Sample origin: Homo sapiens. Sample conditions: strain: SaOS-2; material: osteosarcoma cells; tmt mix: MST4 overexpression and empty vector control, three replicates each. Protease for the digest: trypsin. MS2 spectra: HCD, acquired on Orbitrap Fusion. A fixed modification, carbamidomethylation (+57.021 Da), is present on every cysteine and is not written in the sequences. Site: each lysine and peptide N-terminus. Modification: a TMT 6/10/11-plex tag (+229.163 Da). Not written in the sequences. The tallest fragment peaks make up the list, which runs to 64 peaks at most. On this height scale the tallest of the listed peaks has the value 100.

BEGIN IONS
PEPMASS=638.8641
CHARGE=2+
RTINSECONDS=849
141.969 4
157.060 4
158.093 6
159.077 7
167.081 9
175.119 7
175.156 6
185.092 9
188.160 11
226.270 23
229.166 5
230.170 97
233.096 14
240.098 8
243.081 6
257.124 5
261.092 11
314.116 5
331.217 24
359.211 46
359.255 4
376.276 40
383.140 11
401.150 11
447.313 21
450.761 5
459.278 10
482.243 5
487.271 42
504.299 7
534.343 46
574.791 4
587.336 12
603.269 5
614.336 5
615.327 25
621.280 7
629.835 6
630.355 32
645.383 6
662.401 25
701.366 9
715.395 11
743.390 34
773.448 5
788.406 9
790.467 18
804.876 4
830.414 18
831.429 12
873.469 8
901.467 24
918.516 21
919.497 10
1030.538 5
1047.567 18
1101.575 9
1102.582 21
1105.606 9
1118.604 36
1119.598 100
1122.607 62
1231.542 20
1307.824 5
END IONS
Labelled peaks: 376.276 = y1, 447.313 = y2, 534.343 = y3, 662.401 = y4, 790.467 = y5, 918.516 = y6, 359.211 = b1, 487.271 = b2, 615.327 = b3, 743.390 = b4, 830.414 = b5, 901.467 = b6, 359.255 = y1-17, 645.383 = y4-17, 773.448 = y5-17, 450.761 = y6-18(2+), 331.217 = a1, 459.278 = a2, 587.336 = a3, 715.395 = a4, 630.355 = precursor-17(2+), 159.077 = SA internal, 257.124 = QQ internal, 230.170 = intact tag
Plausible peptides:
  EQQQSAK [0.99]
Calculated monoisotopic mass: 1275.7189 Da; Precursor error: -4.1 ppm; Share of listed intensity explained: 52%; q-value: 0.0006; Protein: Midasin (MDN1, Q9NU22); Protein positions: 5169-5175; Species: Homo sapiens; Measured neutral mass: 1275.714 Da; Residues whose order the peaks leave open: none